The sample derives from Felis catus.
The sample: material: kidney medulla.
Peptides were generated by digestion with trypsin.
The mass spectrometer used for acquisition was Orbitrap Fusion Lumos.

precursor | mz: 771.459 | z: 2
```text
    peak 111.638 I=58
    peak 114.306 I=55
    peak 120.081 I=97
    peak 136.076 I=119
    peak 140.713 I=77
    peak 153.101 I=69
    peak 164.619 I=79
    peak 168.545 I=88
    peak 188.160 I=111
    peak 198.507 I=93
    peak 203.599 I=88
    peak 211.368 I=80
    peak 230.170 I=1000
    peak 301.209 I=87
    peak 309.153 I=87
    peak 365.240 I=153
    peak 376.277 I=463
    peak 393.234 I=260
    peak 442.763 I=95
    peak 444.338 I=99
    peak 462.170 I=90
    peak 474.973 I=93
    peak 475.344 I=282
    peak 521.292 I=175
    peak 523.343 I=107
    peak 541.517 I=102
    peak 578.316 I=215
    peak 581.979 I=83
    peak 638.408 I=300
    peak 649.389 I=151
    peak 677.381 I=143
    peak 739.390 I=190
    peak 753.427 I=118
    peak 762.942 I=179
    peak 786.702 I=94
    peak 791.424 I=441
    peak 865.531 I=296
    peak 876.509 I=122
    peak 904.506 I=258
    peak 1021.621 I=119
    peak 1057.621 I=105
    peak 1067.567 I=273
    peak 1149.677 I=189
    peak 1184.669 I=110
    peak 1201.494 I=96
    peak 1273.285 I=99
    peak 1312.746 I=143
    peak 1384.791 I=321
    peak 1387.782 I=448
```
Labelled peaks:
* 376.277 = y1+
* 475.344 = y2+
* 638.408 = y3+
* 865.531 = y5+
* 1021.621 = y7+
* 1149.677 = y8+
* 393.234 = b1+
* 521.292 = b2+
* 578.316 = b3+
* 677.381 = b4+
* 791.424 = b5+
* 904.506 = b6+
* 1067.567 = b7+
* 365.240 = a1+
* 649.389 = a4+
* 876.509 = a6+
* 762.942 = prec-NH3++
* 136.076 = imm Y
* 230.170 = intact tag
Peptide: [TMT6plex]-YQGVNLYVK[TMT6plex], 99%
Molecular formula: C67[13C]8H118N14[15N]2O18
Monoisotopic mass: 1540.9019 Da
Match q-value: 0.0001
Measured neutral mass: 1540.903 Da
Stretches of unproven order: none